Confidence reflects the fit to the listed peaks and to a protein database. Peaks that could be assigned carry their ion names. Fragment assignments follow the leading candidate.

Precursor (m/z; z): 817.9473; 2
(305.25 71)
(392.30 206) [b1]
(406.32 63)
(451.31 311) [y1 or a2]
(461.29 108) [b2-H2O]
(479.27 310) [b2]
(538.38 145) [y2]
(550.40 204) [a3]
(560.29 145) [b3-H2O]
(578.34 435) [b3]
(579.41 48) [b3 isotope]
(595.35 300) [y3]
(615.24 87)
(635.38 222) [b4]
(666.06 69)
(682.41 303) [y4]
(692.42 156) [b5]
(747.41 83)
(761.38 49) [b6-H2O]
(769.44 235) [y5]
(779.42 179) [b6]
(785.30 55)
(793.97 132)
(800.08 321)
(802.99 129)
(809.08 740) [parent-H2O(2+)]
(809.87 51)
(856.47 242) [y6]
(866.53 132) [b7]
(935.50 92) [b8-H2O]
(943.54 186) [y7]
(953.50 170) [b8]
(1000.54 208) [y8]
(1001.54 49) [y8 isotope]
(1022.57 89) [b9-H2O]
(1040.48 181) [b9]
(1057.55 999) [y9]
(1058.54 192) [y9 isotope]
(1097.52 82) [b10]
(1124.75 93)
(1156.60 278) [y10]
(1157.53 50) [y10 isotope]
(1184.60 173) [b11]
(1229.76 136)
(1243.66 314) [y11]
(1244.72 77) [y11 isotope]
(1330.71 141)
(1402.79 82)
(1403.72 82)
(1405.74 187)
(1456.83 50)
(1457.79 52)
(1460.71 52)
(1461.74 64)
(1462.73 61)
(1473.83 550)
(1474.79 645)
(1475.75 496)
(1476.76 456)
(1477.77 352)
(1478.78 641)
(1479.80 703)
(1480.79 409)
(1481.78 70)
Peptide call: (tmtpro)-SSVGGSSSSGSK(tmtpro) [high]
Mods: a TMTpro tag on the N-terminus and a TMTpro tag on K12
Formula: C54[13C]14H117N15[15N]4O26
Monoisotopic mass: 1633.8768 Da
Precursor error: +2.0 ppm
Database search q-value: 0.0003
From protein: RALY RNA binding protein-like (Ralyl, D3ZW44)
Protein's organism: Rattus norvegicus
Measured neutral mass: 1633.880 Da
Residues the ladder does not order: none

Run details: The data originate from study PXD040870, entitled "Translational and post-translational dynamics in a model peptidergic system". The sample was prepared from Rattus norvegicus. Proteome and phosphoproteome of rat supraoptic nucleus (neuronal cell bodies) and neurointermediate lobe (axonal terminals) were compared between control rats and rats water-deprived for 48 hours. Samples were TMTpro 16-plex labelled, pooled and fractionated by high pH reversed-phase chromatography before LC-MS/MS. The sample: strain: Sprague Dawley; material: supraoptic nucleus (neuronal cell bodies); group: treatments mixed within TMT plex: control and 48 h water deprivation; fraction: 13. Enzyme used for proteolysis: trypsin. These are CID spectra acquired on Orbitrap Fusion Lumos. Fragment m/z values are accurate only to about 0.5.